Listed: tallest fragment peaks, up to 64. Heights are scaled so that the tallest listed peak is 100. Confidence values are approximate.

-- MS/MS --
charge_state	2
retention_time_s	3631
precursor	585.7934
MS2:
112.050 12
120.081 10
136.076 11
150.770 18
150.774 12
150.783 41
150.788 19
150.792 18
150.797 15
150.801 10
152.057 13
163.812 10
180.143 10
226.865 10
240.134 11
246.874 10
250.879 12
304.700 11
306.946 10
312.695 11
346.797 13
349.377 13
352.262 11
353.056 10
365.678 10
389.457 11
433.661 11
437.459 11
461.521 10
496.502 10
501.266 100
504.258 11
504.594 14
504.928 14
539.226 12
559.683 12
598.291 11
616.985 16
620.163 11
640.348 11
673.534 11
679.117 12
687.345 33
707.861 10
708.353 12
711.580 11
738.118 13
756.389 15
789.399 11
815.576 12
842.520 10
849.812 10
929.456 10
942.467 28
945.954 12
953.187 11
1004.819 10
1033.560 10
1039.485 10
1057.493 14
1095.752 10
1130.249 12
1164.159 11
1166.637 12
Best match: IDGPTWPEQK
How sure: 90%
Other candidates: none in contention
Calculated mass: 1169.5717 Da | Precursor mass error: +0.5 ppm | Matched intensity: 20% | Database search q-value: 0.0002 | Taxon: Chlamydomonas reinhardtii | Precursor neutral mass: 1169.572 Da | Order not shown by the fragments: G3-T5, P7-K10
Matched peaks:
501.266  y_4
687.345  y_5 +W
942.467  y_8 +GPT
1057.493  y_9 +D
1039.485  y_9-H2O

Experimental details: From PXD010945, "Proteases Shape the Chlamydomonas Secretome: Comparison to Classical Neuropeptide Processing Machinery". Sampled organism(s): Chlamydomonas reinhardtii. Digestion: trypsin. MS/MS acquired on Orbitrap Fusion.